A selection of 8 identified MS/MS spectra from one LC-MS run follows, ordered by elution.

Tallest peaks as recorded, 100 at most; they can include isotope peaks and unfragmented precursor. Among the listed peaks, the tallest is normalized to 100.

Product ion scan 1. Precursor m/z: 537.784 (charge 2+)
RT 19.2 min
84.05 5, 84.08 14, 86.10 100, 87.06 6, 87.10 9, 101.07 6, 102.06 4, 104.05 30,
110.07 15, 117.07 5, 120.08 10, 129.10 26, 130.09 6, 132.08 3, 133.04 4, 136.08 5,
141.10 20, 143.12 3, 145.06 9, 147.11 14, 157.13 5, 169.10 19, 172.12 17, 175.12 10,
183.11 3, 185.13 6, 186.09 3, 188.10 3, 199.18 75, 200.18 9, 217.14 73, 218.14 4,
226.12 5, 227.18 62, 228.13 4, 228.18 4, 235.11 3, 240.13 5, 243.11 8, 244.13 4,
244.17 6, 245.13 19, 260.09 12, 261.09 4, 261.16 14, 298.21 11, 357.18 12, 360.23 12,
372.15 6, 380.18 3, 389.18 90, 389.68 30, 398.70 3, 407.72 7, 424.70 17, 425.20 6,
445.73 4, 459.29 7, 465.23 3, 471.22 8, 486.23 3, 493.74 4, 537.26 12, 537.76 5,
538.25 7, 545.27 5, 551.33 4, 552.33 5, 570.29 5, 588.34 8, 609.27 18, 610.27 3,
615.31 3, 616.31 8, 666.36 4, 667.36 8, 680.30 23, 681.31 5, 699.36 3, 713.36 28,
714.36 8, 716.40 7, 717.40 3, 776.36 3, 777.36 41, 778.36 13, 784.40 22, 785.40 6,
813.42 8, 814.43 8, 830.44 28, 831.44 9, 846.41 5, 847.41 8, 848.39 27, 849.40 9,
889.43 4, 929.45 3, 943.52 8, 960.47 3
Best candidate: MLNQEVVNK (prob. 99%)
Theoretical neutral mass: 1073.5539 Da
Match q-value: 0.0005
From protein: Ferritin (ftnA, A0A6L9JW57)
Taxon: Photorhabdus laumondii
Matched peaks:
y1: 147.11
y2: 261.16
y3: 360.23
y4: 459.29
y5: 588.34
y6: 716.40
y7: 830.44
y8: 943.52
b2: 245.13
y1-H2O: 129.10
y1-NH3: 130.09
y2-NH3: 244.13
y6-NH3: 699.36
y7-NH3: 813.42
a2: 217.14
internal-QEV: 357.18
internal-NQE: 372.15
internal-NQEV: 471.22
immonium E-H2O: 84.05
immonium K-NH3: 84.08
immonium L/I: 86.10
immonium N: 87.06
immonium Q: 101.07
immonium E: 102.06
immonium M: 104.05
immonium L/I M+1: 87.10
a2 M+1: 218.14
y6 M+1: 717.40
y7-NH3 M+1: 814.43
y7 M+1: 831.44

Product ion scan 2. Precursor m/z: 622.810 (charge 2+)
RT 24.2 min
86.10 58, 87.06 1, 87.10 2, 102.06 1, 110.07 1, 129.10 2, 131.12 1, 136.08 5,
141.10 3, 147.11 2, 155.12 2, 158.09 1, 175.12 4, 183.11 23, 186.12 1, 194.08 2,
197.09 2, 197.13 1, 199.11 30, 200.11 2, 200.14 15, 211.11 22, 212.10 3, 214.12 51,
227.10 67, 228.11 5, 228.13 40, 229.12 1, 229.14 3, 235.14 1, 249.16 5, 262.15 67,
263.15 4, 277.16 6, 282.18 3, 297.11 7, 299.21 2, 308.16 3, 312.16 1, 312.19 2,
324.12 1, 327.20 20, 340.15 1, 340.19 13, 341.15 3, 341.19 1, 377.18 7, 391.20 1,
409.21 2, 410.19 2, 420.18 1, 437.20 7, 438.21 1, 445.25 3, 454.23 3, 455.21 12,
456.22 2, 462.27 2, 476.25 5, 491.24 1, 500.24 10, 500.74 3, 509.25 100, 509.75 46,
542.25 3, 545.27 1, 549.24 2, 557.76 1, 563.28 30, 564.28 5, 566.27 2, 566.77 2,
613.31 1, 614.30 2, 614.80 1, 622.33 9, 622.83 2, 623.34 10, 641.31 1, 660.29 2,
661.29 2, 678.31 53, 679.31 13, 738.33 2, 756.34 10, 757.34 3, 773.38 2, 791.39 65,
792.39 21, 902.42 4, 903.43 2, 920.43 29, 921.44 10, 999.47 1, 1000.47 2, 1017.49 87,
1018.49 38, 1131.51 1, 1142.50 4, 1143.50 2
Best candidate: LNPEIDSVDSR (prob. 99%)
Theoretical neutral mass: 1243.6044 Da
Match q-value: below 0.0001
From protein: Polyketide synthase (GPY51_15770, A0A6L9JRD0)
Taxon: Photorhabdus laumondii
Matched peaks:
y1: 175.12
y2: 262.15
y3: 377.18
y4: 476.25
y5: 563.28
y6: 678.31
y7: 791.39
y8: 920.43
y9: 1017.49
y9 2+: 509.25
y10 2+: 566.27
b2: 228.13
b4: 454.23
y1-NH3: 158.09
y5-H2O: 545.27
y6-H2O: 660.29
y6-NH3: 661.29
y7-H2O: 773.38
y8-H2O: 902.42
y9-H2O: 999.47
y9-H2O 2+: 500.24
b2-NH3: 211.11
b3-NH3: 308.16
b4-NH3: 437.20
a2: 200.14
p-NH3 2+: 614.30
internal-PE-CO: 199.11
internal-NP: 212.10
internal-PE: 227.10
internal-ID: 229.12
internal-PEI: 340.19
internal-NPE: 341.15
internal-PEID: 455.21
internal-PEIDS: 542.25
internal-PEIDSV: 641.31
immonium L/I: 86.10
immonium N: 87.06
immonium E: 102.06
immonium L/I M+1: 87.10
internal-PE-CO M+1: 200.11
internal-PE M+1: 228.11
b2 M+1: 229.14
y2 M+1: 263.15
internal-PEI M+1: 341.19
b4-NH3 M+1: 438.21
internal-PEID M+1: 456.22
y9-H2O 2+ M+1: 500.74
y9 2+ M+1: 509.75
y5 M+1: 564.28
y10 2+ M+1: 566.77
p-NH3 2+ M+1: 614.80
y6 M+1: 679.31
y7 M+1: 792.39
y8-H2O M+1: 903.43
y8 M+1: 921.44
y9 M+1: 1018.49

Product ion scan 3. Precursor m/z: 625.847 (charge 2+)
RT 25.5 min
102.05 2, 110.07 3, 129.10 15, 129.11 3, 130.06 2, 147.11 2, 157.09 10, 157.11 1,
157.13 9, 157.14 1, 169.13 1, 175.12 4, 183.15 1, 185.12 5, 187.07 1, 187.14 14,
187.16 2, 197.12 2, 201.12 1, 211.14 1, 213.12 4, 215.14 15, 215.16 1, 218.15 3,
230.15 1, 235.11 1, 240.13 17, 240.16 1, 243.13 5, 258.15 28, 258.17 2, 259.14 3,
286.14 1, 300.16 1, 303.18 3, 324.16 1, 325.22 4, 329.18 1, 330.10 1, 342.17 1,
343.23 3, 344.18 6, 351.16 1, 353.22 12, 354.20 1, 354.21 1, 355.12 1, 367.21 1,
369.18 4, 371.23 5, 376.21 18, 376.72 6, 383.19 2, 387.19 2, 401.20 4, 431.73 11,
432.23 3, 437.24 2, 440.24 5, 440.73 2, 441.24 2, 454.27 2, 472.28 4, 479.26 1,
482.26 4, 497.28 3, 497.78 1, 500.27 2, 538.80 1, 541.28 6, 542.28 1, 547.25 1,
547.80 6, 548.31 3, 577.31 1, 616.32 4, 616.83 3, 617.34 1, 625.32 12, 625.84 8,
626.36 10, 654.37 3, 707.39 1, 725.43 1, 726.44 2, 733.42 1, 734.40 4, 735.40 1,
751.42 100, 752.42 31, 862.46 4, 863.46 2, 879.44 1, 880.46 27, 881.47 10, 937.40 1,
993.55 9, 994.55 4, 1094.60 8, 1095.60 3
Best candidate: GVTLEPLTHQR (prob. 99%)
Theoretical neutral mass: 1249.6779 Da
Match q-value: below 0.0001
From protein: GNAT family N-acetyltransferase (GPY51_09185, A0A6L9JIH2)
Taxon: Photorhabdus laumondii
Matched peaks:
y2: 303.18
y3: 440.24
y4: 541.28
y5: 654.37
y6: 751.42
y6 2+: 376.21
y7: 880.46
y8: 993.55
y8 2+: 497.28
y9: 1094.60
y9 2+: 547.80
b3: 258.15
b4: 371.23
b5: 500.27
y1-H2O: 157.11
y6-H2O: 733.42
y6-NH3: 734.40
y6-H2O 2+: 367.21
y7-H2O: 862.46
y7-H2O 2+: 431.73
b4-H2O: 353.22
b5-H2O: 482.26
a4: 343.23
a5: 472.28
p 2+: 625.84
internal-PL-CO: 183.15
internal-TL-CO: 187.14
internal-TL-H2O: 197.12
internal-VT: 201.12
internal-PL: 211.14
internal-TL: 215.14
internal-LE: 243.13
internal-TLE: 344.18
internal-TLEP: 441.24
internal-PLTHQ: 577.31
immonium E: 102.05
b3 M+1: 259.14
y6 2+ M+1: 376.72
y7-H2O 2+ M+1: 432.23
y8 2+ M+1: 497.78
y4 M+1: 542.28
y9 2+ M+1: 548.31
y6-NH3 M+1: 735.40
y6 M+1: 752.42
y7-H2O M+1: 863.46
y7 M+1: 881.47
y8 M+1: 994.55
y9 M+1: 1095.60

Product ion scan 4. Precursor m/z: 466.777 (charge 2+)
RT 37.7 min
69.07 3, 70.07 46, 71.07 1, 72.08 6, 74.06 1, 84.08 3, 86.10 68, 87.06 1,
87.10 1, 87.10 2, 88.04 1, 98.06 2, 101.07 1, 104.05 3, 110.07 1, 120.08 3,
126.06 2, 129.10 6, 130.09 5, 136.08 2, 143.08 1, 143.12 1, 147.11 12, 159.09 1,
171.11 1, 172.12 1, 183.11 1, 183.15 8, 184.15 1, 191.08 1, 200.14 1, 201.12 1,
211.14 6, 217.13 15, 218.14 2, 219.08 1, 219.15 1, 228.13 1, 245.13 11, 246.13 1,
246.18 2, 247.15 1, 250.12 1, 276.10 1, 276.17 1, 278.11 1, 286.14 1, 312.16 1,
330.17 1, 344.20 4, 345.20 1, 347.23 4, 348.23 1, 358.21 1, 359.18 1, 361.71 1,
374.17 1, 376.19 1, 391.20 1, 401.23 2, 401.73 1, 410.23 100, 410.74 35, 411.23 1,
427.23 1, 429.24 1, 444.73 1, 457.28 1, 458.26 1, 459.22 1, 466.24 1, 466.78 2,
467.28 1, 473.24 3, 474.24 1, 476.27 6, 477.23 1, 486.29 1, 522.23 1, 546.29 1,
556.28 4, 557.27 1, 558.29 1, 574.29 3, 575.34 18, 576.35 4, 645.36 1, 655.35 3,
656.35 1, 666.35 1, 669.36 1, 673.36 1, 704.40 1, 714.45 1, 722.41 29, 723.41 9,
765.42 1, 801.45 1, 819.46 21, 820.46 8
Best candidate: IPFVETVK (prob. 99%)
Theoretical neutral mass: 931.5379 Da
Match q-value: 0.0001
From protein: Protein HflC (hflC, A0A6L9JP40)
Taxon: Photorhabdus laumondii
Matched peaks:
y1: 147.11
y2: 246.18
y3: 347.23
y4: 476.27
y5: 575.34
y6: 722.41
y6 2+: 361.71
y7: 819.46
y7 2+: 410.23
b2: 211.14
b3: 358.21
b4: 457.28
y1-H2O: 129.10
y1-NH3: 130.09
y6-H2O: 704.40
y7-H2O: 801.45
y7-H2O 2+: 401.23
b6-H2O: 669.36
a2: 183.15
p-NH3 2+: 458.26
p 2+: 466.78
internal-TV-H2O: 183.11
internal-TV: 201.12
internal-PF-CO: 217.13
internal-FV-CO: 219.15
internal-PF: 245.13
internal-FV: 247.15
internal-VET-H2O: 312.16
internal-VET: 330.17
internal-PFV: 344.20
internal-FVE: 376.19
internal-VETV: 429.24
internal-PFVE: 473.24
internal-FVET: 477.23
internal-PFVET: 574.29
internal-PFVETV: 673.36
immonium P: 70.07
immonium V: 72.08
immonium T: 74.06
immonium K-NH3: 84.08
immonium L/I: 86.10
immonium F: 120.08
immonium P M+1: 71.07
immonium L/I M+1: 87.10
a2 M+1: 184.15
internal-PF-CO M+1: 218.14
internal-PF M+1: 246.13
internal-PFV M+1: 345.20
y3 M+1: 348.23
y7-H2O 2+ M+1: 401.73
y7 2+ M+1: 410.74
p 2+ M+1: 467.28
internal-PFVE M+1: 474.24
y5 M+1: 576.35
y6 M+1: 723.41
y7 M+1: 820.46

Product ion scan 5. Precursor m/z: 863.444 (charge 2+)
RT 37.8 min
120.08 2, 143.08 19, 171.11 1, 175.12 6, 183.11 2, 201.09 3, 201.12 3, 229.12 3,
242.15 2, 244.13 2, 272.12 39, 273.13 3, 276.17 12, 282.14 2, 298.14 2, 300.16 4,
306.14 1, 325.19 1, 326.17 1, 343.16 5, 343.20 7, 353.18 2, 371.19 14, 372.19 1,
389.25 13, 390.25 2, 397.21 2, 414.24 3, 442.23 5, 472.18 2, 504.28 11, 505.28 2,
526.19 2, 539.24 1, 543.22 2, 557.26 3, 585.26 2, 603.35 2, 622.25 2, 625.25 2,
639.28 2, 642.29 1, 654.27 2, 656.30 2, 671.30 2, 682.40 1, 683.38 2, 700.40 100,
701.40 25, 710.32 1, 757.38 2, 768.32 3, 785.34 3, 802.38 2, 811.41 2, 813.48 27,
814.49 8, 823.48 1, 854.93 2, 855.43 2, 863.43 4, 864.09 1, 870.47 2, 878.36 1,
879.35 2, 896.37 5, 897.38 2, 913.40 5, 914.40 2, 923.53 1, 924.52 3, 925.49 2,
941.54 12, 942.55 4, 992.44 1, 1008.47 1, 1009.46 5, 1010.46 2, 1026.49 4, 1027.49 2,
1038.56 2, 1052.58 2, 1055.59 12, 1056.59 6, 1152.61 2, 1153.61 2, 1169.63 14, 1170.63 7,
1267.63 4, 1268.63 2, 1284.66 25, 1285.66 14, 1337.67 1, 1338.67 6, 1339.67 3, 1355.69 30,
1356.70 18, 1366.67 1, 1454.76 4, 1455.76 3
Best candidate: AAEVADNNQLPVDITR (prob. 99%)
Theoretical neutral mass: 1724.8693 Da
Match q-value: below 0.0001
From protein: Protoheme IX biogenesis protein HemY (hemY, A0A6L9JJ19)
Taxon: Photorhabdus laumondii
Matched peaks:
y1: 175.12
y2: 276.17
y3: 389.25
y4: 504.28
y5: 603.35
y6: 700.40
y7: 813.48
y8: 941.54
y9: 1055.59
y10: 1169.63
y11: 1284.66
y12: 1355.69
y13: 1454.76
b2: 143.08
b3: 272.12
b4: 371.19
b5: 442.23
b6: 557.26
b7: 671.30
b8: 785.34
b9: 913.40
b10: 1026.49
y6-NH3: 683.38
y8-H2O: 923.53
y8-NH3: 924.52
y9-NH3: 1038.56
y10-NH3: 1152.61
y11-NH3: 1267.63
y12-NH3: 1338.67
b4-H2O: 353.18
b6-H2O: 539.24
b7-NH3: 654.27
b8-NH3: 768.32
b9-NH3: 896.37
b10-H2O: 1008.47
b10-NH3: 1009.46
a3: 244.13
a4: 343.20
a5: 414.24
p-NH3 2+: 854.93
internal-VA: 171.11
internal-AE: 201.09
internal-EV-CO: 201.12
internal-EV: 229.12
internal-QL: 242.15
internal-AEV-H2O: 282.14
internal-AEV: 300.16
internal-DNNQ: 472.18
b3 M+1: 273.13
b4 M+1: 372.19
y3 M+1: 390.25
y4 M+1: 505.28
y6 M+1: 701.40
y7 M+1: 814.49
p-NH3 2+ M+1: 855.43
b9-NH3 M+1: 897.38
b9 M+1: 914.40
y8 M+1: 942.55
b10-NH3 M+1: 1010.46
b10 M+1: 1027.49
y9 M+1: 1056.59
y10-NH3 M+1: 1153.61
y10 M+1: 1170.63
y11-NH3 M+1: 1268.63
y11 M+1: 1285.66
y12-NH3 M+1: 1339.67
y12 M+1: 1356.70
y13 M+1: 1455.76

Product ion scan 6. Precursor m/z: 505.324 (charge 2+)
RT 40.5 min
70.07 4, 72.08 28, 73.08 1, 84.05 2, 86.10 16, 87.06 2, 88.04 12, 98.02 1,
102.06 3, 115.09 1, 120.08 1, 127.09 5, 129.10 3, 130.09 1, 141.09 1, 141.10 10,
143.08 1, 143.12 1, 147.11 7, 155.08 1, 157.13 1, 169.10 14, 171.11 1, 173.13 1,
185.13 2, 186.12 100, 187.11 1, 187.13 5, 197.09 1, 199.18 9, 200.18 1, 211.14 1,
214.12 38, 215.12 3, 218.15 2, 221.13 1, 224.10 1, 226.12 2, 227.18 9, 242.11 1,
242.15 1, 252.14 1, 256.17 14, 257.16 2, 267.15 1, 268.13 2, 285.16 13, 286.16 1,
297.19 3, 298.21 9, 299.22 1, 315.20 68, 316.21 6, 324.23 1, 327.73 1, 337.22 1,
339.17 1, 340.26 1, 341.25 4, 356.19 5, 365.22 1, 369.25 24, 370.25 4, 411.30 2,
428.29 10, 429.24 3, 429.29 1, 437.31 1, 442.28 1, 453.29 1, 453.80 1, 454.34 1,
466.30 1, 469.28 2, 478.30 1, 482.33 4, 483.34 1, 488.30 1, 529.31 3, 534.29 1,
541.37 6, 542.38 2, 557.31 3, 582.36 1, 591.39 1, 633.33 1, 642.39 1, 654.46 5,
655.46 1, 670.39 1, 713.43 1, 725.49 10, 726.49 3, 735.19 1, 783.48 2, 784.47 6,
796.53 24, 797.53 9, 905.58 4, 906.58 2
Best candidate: NVAAIIIPAK (prob. 99%)
Theoretical neutral mass: 1008.6332 Da
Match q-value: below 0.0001
From protein: Killer protein of pyocin s3 (GPY51_13220, A0A6L9JLV3)
Taxon: Photorhabdus laumondii
Matched peaks:
y1: 147.11
y2: 218.15
y3: 315.20
y4: 428.29
y5: 541.37
y6: 654.46
y6 2+: 327.73
y7: 725.49
y8: 796.53
b2: 214.12
b3: 285.16
b4: 356.19
b5: 469.28
b6: 582.36
y1-H2O: 129.10
y1-NH3: 130.09
y3-H2O: 297.19
b2-NH3: 197.09
b3-H2O: 267.15
b3-NH3: 268.13
b4-NH3: 339.17
a1: 87.06
a2: 186.12
a3: 257.16
internal-AA-CO: 115.09
internal-PA-CO: 141.10
internal-AA: 143.08
internal-VA-CO: 143.12
internal-AI-CO: 157.13
internal-PA: 169.10
internal-VA: 171.11
internal-AI: 185.13
internal-IP: 211.14
internal-VAA: 242.15
internal-AAI: 256.17
internal-AII: 298.21
internal-IIP: 324.23
internal-AAII: 369.25
internal-AIII: 411.30
internal-IIIP: 437.31
immonium P: 70.07
immonium V: 72.08
immonium L/I: 86.10
immonium V M+1: 73.08
a2 M+1: 187.13
b2 M+1: 215.12
b3 M+1: 286.16
internal-AII M+1: 299.22
y3 M+1: 316.21
internal-AAII M+1: 370.25
y4 M+1: 429.29
y5 M+1: 542.38
y6 M+1: 655.46
y7 M+1: 726.49
y8 M+1: 797.53
Likely also present: IILLGAPGAGK (2+), giving b2 227.18, b3 340.26, y5 429.24, y7 557.31, y8 670.39, y9 783.48

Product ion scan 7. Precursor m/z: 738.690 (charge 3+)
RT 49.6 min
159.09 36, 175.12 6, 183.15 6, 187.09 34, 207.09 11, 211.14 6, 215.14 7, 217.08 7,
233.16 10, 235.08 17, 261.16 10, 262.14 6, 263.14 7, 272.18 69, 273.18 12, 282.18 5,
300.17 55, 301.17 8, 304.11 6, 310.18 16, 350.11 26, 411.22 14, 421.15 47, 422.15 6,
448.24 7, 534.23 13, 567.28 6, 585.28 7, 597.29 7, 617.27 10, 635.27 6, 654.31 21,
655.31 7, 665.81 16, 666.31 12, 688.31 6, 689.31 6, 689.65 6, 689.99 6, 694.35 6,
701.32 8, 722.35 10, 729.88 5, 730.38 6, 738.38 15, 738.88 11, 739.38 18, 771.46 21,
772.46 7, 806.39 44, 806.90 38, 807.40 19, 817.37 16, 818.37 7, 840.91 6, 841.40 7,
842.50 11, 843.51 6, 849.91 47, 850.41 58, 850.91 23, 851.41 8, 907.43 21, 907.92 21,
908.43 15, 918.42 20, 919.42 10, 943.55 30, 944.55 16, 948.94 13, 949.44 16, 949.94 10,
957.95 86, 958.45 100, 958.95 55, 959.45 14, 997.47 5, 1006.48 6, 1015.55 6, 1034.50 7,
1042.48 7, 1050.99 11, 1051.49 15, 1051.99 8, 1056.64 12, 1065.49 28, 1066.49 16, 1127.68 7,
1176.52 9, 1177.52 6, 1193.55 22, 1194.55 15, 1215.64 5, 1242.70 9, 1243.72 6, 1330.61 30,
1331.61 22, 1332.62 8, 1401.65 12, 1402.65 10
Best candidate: LWTDSPLAHQFTYGGETYK (prob. 99%)
Theoretical neutral mass: 2213.0429 Da
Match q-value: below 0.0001
From protein: TonB-dependent hemoglobin/transferrin/lactoferrin family receptor (GPY51_01930, A0A6L9JLR3)
Taxon: Photorhabdus laumondii
Matched peaks:
y2: 310.18
y3: 411.22
y5: 597.29
y6: 654.31
y7: 817.37
y8: 918.42
y9: 1065.49
y10: 1193.55
y11: 1330.61
y11 2+: 665.81
y12: 1401.65
y14 2+: 806.39
y15 2+: 849.91
y16 2+: 907.43
y17 2+: 957.95
y18 2+: 1050.99
b2: 300.17
y10-NH3: 1176.52
y15-H2O 2+: 840.91
y15-NH3 2+: 841.40
y17-H2O 2+: 948.94
y18-NH3 2+: 1042.48
a2: 272.18
internal-PL-CO: 183.15
internal-PL: 211.14
internal-TD: 217.08
internal-PLA: 282.18
internal-TDS: 304.11
immonium W: 159.09
a2 M+1: 273.18
b2 M+1: 301.17
y6 M+1: 655.31
y11 2+ M+1: 666.31
y14 2+ M+1: 806.90
y14 2+ M+2: 807.40
y7 M+1: 818.37
y15 2+ M+1: 850.41
y15 2+ M+2: 850.91
y15 2+ M+3: 851.41
y16 2+ M+1: 907.92
y16 2+ M+2: 908.43
y8 M+1: 919.42
y17-H2O 2+ M+1: 949.44
y17-H2O 2+ M+2: 949.94
y17 2+ M+1: 958.45
y17 2+ M+2: 958.95
y17 2+ M+3: 959.45
y18 2+ M+1: 1051.49
y18 2+ M+2: 1051.99
y9 M+1: 1066.49
y10-NH3 M+1: 1177.52
y10 M+1: 1194.55
y11 M+1: 1331.61
y11 M+2: 1332.62
y12 M+1: 1402.65

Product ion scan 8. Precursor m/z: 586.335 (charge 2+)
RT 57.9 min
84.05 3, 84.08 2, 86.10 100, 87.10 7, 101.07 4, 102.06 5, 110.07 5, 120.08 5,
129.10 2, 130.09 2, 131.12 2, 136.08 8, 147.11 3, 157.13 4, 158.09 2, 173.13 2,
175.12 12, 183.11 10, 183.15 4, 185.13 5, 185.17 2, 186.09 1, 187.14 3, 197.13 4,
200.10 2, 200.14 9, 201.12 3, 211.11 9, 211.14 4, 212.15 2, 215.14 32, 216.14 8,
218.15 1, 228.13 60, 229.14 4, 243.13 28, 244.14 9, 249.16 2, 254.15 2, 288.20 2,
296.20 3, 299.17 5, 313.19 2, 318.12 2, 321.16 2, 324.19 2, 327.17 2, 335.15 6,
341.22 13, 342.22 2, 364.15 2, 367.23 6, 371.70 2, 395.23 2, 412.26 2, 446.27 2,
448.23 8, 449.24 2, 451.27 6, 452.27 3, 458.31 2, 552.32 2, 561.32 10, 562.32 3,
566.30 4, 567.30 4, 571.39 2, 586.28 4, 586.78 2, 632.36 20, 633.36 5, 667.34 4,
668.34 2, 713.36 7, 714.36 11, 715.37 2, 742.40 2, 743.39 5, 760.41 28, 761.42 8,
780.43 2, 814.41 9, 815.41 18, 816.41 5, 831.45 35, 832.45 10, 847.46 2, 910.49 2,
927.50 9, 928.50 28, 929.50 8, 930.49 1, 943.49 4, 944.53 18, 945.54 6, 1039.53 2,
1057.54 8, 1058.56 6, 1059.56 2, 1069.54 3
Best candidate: LNLAQALLC[+57.0215]R (prob. 99%)
Theoretical neutral mass: 1170.6543 Da
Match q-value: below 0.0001
From protein: Probable ATP-binding protein YheS (GPY51_12340, A0A6L9JPA9)
Taxon: Photorhabdus laumondii
Matched peaks:
y1: 175.12
y2: 335.15
y3: 448.23
y4: 561.32
y5: 632.36
y6: 760.41
y7: 831.45
y8: 944.53
b2: 228.13
b3: 341.22
b4: 412.26
y1-NH3: 158.09
y2-NH3: 318.12
y6-NH3: 743.39
b2-NH3: 211.11
b3-NH3: 324.19
b4-NH3: 395.23
a2: 200.14
internal-LA-CO: 157.13
internal-LA: 185.13
internal-AQ: 200.10
internal-NLA: 299.17
internal-LAQ: 313.19
immonium Q-NH3: 84.05
immonium L/I: 86.10
immonium Q: 101.07
immonium L/I M+1: 87.10
b2 M+1: 229.14
b3 M+1: 342.22
y3 M+1: 449.24
y4 M+1: 562.32
y5 M+1: 633.36
y6 M+1: 761.42
y7 M+1: 832.45
y8 M+1: 945.54

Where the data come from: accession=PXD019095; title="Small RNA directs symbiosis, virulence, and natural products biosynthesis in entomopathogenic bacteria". Sample from Photorhabdus laumondii. Enzyme used for proteolysis: trypsin. These spectra were measured on Q Exactive.